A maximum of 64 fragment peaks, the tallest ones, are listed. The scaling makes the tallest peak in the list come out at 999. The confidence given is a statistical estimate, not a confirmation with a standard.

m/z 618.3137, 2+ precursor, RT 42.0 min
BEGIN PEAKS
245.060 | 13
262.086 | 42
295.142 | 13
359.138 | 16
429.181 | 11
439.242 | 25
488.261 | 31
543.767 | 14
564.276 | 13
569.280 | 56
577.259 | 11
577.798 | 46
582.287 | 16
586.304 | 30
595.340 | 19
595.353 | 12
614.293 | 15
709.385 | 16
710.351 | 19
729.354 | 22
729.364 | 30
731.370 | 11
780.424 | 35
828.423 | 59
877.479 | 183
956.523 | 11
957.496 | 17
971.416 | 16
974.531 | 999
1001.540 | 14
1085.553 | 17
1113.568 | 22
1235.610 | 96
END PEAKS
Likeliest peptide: NM[+15.9949]PPANTTFVK
Match confidence: confident
Modified residues: oxidation on M2; Theoretical neutral mass: 1234.6016 Da; Precursor error: +9.1 ppm; Cleavages seen: 5 of 10; From protein: Phage protein (A0A6M4B7D8); Residues: 132-142; Order not fixed by the main ion series: N1-M2, T7-K11
Matched peaks: {"595.340": "y5", "709.385": "y6", "780.424": "y7", "877.479": "y8", "439.242": "y8(2+)", "974.531": "y9", "262.086": "b2", "359.138": "b3", "956.523": "y9-18", "957.496": "y9-17", "245.060": "b2-17", "295.142": "b3-64", "586.304": "precursor-64(2+)", "1235.610": "precursor", "582.287": "int(PPANTT)"}

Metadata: Proteins were proteolysed with trypsin. Instrument: timsTOF HT.